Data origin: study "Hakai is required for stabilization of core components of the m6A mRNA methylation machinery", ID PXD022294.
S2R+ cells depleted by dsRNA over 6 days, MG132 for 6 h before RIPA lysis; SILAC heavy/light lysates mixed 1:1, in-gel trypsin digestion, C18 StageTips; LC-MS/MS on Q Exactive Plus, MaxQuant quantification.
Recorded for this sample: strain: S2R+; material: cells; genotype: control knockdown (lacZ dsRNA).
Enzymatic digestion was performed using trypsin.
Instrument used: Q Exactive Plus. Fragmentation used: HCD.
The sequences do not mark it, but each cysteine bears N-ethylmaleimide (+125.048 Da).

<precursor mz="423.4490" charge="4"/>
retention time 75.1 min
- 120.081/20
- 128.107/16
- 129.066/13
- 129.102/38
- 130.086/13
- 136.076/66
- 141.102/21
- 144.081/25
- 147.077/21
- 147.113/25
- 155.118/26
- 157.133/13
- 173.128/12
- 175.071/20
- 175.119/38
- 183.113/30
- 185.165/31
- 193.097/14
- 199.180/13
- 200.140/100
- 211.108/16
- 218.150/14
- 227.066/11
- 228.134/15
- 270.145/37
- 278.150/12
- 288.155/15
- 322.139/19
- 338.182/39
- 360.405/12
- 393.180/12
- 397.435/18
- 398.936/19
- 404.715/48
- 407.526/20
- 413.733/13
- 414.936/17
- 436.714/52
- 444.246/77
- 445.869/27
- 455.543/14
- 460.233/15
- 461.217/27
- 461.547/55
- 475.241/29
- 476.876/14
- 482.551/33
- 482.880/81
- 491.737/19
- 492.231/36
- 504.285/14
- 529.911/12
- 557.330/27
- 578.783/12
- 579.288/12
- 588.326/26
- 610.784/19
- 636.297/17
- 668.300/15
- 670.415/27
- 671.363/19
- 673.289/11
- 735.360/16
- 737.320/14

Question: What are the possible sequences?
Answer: NLQDGYQHM(+15.99)LHYR
ID confidence: 0.99

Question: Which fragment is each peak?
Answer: 136.076 imm Y, 175.119 y1, 200.140 a2, 211.108 b2-NH3, 228.134 b2, 338.182 y2, 404.715 y6-CH4SO²⁺, 407.526 y9³⁺, 436.714 y6²⁺, 445.869 y10³⁺, 475.241 y3, 492.231 y7-NH3²⁺, 578.783 y9-CH4SO²⁺, 579.288 y9-CH4SO²⁺ iso1, 588.326 y4, 610.784 y9²⁺, 636.297 y10-CH4SO²⁺, 668.300 y10²⁺, 671.363 y5-CH4SO, 673.289 b6-H2O, 735.360 y5

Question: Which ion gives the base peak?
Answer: That's a2 at m/z 200.140, in other words the first 2 residues (NL), charge 1+, minus CO.

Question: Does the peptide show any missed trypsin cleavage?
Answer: None.